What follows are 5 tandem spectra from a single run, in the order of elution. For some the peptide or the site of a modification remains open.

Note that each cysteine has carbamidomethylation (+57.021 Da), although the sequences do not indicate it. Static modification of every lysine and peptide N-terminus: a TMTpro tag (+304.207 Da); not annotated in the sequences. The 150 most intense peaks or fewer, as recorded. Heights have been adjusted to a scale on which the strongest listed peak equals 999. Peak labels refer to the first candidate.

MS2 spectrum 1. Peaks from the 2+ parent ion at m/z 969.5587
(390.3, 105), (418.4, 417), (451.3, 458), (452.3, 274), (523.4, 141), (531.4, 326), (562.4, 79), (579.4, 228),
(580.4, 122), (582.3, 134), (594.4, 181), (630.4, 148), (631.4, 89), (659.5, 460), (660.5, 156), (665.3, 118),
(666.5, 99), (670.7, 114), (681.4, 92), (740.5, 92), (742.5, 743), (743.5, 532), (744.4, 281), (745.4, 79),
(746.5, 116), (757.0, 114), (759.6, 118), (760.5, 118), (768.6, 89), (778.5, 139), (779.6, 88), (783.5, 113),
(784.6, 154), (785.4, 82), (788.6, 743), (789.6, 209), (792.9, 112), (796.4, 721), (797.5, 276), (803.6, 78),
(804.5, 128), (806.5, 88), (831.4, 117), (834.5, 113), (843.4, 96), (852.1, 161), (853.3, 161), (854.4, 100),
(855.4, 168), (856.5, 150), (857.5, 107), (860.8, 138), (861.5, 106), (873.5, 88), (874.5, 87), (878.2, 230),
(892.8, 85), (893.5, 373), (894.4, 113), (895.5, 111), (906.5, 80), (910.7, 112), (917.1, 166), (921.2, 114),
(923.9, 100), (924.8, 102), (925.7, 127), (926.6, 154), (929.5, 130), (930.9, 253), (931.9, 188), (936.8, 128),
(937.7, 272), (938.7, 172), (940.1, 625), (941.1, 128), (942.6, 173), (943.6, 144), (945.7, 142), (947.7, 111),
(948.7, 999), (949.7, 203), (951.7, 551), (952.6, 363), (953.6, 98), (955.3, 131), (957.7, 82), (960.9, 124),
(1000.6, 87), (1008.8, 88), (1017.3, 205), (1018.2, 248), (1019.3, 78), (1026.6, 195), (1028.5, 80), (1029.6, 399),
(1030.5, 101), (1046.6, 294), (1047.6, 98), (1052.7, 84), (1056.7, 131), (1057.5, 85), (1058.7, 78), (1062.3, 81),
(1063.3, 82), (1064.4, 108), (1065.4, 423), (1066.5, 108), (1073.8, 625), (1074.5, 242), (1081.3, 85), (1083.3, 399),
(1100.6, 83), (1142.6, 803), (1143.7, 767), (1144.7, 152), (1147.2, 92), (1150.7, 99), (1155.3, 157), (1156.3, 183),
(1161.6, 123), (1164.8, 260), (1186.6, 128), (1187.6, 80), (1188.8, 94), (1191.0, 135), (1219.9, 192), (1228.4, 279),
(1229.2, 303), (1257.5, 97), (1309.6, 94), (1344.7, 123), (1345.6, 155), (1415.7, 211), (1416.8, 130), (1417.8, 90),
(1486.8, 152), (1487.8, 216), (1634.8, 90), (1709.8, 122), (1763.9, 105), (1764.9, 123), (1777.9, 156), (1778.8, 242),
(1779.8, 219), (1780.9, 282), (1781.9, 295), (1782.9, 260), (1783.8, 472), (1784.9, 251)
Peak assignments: -
Peptide call: no peptide assigned

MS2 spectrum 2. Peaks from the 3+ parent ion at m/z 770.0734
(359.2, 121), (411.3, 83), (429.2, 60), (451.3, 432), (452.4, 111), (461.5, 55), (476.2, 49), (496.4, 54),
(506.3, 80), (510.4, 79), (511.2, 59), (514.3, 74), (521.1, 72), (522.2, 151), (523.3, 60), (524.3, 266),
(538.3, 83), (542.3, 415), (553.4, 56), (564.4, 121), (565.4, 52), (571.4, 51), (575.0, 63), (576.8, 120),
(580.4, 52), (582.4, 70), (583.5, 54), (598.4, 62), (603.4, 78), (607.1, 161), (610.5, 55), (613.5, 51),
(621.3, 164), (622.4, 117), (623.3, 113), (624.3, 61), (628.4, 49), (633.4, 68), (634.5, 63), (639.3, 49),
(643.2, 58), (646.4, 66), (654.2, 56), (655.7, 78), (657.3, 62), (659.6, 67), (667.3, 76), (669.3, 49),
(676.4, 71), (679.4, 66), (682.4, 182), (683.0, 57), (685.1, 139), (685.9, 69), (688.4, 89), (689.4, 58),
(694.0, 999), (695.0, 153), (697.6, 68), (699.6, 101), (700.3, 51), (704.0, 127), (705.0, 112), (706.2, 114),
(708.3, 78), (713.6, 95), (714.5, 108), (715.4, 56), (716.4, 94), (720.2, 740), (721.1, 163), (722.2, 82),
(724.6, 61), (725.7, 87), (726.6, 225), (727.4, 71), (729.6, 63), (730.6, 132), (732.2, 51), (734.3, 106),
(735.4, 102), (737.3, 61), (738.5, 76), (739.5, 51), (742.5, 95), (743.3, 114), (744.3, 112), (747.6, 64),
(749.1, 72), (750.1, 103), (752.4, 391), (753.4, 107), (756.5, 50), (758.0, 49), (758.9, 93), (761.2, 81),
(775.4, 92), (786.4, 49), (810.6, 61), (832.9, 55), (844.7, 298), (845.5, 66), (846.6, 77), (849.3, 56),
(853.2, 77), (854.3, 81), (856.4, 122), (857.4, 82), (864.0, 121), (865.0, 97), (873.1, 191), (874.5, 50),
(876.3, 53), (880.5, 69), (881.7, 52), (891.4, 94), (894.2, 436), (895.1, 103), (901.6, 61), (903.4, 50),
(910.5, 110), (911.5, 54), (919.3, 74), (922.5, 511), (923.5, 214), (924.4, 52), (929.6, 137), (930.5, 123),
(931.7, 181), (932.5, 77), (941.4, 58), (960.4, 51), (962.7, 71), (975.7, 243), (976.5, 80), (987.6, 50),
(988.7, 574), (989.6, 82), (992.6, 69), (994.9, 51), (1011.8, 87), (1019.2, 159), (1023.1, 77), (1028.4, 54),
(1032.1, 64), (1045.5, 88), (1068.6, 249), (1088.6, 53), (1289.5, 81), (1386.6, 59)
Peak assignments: 359.2 y3 +SPR, 522.2 y4 +Y, 621.3 y5 +V, 720.2 y6 +V, 849.3 y7 +E, 1289.5 y11, 1386.6 y12 +P, 694.0 y12²⁺, 646.4 b3 +DLI, 775.4 b4 +E, 922.5 b5 +F, 730.6 b10²⁺, 844.7 b12²⁺ +EV, 894.2 b13²⁺ +V, 975.7 b14²⁺ +Y, 1019.2 b15²⁺ +S, 628.4 b3-H2O, 523.3 y4 13C, 721.1 y6 13C, 923.5 b5 13C
Peptide call: DLIEFPPDDIEVVYSPR
Chance of being right: 95%
Alternative assignments: n/a
PTMs: only the fixed ones | Molecular formula: C100[13C]7H163N21[15N]2O33 | Mass error: +1.1 ppm | Share of listed intensity explained: 28% | Backbone bonds with an ion: 10 of 16 | Residues the ladder does not order: D1-I3, P7-I10, P16-R17

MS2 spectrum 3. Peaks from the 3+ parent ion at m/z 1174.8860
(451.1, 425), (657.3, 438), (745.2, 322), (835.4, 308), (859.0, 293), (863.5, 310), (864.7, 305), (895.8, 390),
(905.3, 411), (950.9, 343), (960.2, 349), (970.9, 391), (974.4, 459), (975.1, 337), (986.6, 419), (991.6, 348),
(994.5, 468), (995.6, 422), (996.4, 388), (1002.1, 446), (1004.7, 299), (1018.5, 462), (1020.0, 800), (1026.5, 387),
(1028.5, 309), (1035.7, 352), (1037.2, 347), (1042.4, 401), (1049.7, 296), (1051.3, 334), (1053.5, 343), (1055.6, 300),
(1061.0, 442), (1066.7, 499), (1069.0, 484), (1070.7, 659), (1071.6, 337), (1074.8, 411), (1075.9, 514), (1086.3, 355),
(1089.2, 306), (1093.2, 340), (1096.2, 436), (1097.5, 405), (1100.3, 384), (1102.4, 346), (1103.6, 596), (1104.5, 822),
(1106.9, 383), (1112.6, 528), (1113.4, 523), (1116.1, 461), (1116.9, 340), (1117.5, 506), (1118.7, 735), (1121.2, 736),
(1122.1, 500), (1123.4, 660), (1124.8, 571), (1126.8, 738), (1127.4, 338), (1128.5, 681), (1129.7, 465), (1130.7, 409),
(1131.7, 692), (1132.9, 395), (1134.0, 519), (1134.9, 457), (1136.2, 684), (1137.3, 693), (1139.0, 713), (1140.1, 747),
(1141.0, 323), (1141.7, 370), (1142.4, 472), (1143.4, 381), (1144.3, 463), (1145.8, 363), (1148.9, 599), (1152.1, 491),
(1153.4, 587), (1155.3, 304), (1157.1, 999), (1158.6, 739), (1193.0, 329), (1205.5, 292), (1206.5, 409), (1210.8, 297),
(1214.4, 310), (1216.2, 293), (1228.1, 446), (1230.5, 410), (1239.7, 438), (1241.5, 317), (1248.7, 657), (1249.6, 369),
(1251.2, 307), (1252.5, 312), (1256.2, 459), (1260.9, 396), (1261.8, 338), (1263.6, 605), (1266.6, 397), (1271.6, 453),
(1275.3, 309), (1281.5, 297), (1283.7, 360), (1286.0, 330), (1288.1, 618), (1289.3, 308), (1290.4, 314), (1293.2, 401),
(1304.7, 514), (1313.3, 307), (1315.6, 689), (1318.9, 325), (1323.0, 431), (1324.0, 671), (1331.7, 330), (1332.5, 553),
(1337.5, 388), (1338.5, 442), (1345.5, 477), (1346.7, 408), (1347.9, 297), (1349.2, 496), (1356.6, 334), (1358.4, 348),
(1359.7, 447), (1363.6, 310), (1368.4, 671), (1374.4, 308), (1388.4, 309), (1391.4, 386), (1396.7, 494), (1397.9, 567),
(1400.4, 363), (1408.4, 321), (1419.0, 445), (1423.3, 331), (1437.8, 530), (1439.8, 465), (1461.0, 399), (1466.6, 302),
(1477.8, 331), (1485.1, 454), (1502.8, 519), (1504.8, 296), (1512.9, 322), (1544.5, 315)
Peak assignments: -
Peptide call: no peptide assigned

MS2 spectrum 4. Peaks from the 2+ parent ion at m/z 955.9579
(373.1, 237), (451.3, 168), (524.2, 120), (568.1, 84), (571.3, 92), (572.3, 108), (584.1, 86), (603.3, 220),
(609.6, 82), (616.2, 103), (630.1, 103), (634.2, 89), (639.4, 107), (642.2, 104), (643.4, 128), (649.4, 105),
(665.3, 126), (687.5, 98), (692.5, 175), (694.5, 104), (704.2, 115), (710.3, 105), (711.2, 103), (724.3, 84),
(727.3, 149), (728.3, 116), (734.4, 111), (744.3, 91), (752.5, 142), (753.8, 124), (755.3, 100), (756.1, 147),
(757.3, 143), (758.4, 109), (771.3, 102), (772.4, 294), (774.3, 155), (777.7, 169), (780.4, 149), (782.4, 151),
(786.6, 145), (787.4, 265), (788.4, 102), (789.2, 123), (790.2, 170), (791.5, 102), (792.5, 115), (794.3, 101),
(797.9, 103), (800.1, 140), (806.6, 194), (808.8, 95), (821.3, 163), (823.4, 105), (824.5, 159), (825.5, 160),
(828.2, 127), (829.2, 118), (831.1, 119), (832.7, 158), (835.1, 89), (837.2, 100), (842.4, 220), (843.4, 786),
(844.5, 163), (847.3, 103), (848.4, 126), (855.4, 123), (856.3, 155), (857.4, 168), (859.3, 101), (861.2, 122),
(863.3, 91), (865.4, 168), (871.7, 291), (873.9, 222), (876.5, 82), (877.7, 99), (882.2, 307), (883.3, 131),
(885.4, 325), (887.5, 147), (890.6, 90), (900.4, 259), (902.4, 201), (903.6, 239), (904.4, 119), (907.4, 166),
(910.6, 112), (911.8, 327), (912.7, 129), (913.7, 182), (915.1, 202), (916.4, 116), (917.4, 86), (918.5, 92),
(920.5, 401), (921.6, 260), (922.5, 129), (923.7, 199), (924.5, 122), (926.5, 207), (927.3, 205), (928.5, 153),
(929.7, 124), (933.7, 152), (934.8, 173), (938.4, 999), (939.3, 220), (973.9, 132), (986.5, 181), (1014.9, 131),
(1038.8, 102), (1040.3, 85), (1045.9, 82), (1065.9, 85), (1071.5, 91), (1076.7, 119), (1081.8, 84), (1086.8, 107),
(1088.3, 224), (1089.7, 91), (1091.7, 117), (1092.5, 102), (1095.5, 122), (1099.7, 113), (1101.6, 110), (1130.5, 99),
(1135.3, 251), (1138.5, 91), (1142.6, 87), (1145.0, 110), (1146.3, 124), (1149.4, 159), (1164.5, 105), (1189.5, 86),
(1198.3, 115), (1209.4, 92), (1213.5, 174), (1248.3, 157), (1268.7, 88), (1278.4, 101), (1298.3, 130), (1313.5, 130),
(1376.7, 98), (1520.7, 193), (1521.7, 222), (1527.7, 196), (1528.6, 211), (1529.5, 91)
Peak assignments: -
Peptide call: not identified

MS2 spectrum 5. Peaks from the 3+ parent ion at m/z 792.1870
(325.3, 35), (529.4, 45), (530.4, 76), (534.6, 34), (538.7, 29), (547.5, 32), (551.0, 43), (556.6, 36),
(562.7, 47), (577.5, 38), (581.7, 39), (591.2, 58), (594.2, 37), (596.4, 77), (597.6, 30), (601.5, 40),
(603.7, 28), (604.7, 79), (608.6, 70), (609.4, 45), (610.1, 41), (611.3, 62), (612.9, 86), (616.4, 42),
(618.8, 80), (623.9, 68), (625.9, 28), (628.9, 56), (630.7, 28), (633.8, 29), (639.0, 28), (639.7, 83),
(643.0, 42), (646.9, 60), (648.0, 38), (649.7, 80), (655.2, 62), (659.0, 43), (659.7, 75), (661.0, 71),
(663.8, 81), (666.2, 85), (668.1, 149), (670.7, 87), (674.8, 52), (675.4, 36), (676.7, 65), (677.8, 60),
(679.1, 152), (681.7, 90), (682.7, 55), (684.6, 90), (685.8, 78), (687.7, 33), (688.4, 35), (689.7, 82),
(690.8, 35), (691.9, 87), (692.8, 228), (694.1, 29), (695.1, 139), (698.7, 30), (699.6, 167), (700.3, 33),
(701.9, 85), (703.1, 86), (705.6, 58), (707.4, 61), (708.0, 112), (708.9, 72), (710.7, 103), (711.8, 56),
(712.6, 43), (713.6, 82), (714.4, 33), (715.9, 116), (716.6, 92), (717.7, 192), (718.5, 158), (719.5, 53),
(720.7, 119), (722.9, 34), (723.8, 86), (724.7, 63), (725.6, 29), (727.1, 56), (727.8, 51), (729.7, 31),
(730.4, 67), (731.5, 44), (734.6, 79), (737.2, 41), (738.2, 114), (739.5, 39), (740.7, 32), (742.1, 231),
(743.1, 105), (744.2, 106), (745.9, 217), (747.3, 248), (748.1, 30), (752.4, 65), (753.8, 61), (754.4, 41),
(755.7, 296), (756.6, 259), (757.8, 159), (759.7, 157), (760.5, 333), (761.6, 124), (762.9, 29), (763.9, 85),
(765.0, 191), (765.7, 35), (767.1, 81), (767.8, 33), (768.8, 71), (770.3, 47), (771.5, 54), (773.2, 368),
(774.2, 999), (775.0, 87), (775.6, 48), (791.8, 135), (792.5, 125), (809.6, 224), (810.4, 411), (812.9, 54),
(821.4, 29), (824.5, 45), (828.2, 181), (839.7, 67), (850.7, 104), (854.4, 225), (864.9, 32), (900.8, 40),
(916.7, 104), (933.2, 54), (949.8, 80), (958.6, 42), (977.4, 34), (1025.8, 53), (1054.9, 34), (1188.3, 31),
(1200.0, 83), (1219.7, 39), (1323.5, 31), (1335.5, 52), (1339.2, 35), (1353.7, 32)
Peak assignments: -
Peptide call: no confident match

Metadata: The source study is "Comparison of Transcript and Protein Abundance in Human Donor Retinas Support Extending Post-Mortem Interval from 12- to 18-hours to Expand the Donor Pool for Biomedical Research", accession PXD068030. The sample derives from Homo sapiens. Sample conditions: material: retina (macular punch inferior to fovea); mixed in multiplex: post-mortem interval 12 h and 18 h, 7 donors; fraction: high pH fraction 21% acetonitrile. Digestion was done with trypsin. MS2 spectra: CID, acquired on Orbitrap Eclipse. The fragment scans are low resolution (about ±0.5 m/z).